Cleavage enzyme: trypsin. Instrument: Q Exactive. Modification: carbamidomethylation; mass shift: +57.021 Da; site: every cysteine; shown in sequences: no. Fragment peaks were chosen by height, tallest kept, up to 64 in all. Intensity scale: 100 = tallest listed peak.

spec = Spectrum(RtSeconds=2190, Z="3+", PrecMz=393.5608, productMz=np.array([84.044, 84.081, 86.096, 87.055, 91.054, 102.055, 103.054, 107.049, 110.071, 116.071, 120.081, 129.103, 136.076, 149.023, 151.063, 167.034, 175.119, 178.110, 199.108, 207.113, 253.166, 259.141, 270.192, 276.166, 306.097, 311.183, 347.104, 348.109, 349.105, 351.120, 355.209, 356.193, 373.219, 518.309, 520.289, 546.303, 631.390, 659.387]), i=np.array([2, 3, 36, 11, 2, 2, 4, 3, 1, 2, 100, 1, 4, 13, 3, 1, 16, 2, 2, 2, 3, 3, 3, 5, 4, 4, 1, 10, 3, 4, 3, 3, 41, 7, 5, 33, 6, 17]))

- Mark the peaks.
  84.044 (imm E-H2O), 86.096 (imm L/I), 102.055 (imm E), 120.081 (imm F), 175.119 (y1), 178.110 (y3-H2O++), 199.108 (int PT), 253.166 (b2-NH3), 259.141 (y2-NH3), 270.192 (b2), 276.166 (y2), 355.209 (y3-H2O), 356.193 (y3-NH3), 373.219 (y3), 518.309 (a4), 520.289 (y4), 546.303 (b4), 631.390 (a5), 659.387 (b5)

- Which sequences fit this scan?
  {"IRFEIFPTR": "secure"}

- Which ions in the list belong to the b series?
  b2, b4 and b5.

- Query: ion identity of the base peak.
  That's imm F at m/z 120.081, in other words the immonium ion of phenylalanine.

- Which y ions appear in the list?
  y1, y2, y3 and y4.

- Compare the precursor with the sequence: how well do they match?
  m/z (calc) = 393.5609; error = -0.2 ppm.